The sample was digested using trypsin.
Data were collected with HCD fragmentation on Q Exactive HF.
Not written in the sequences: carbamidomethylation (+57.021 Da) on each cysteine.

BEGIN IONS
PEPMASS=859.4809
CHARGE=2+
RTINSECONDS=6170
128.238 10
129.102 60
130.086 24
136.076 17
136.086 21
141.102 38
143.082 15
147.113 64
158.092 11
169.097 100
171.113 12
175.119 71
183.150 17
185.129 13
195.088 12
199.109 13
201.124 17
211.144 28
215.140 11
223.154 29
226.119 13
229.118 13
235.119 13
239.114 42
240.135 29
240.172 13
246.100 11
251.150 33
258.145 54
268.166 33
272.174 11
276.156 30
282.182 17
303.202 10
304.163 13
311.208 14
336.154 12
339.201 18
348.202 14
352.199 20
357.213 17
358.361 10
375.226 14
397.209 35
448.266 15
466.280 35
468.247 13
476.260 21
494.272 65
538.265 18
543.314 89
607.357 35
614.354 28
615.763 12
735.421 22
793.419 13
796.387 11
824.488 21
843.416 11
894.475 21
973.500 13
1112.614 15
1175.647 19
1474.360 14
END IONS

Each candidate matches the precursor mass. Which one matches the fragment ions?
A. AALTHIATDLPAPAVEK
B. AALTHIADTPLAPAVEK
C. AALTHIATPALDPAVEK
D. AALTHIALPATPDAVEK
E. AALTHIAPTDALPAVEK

B.

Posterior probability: 99%
Peak assignments: y1-H2O at 129.102; y1-NH3 at 130.086; b2 at 143.082; y1 at 147.113; int(APA) at 240.135; y2-H2O at 258.145; int(PAV) at 268.166; y2 at 276.156; int(PLA) at 282.182; b4-H2O at 339.201; int(LTH) at 352.199; b4 at 357.213; y3 at 375.226; b8++ at 397.209; a5 at 466.280; b5-H2O at 476.260; b5 at 494.272; y5 at 543.314; b6 at 607.357; y6 at 614.354; b8 at 793.419; y8 at 824.488; b9 at 894.475; b10-H2O at 973.500; b12 at 1175.647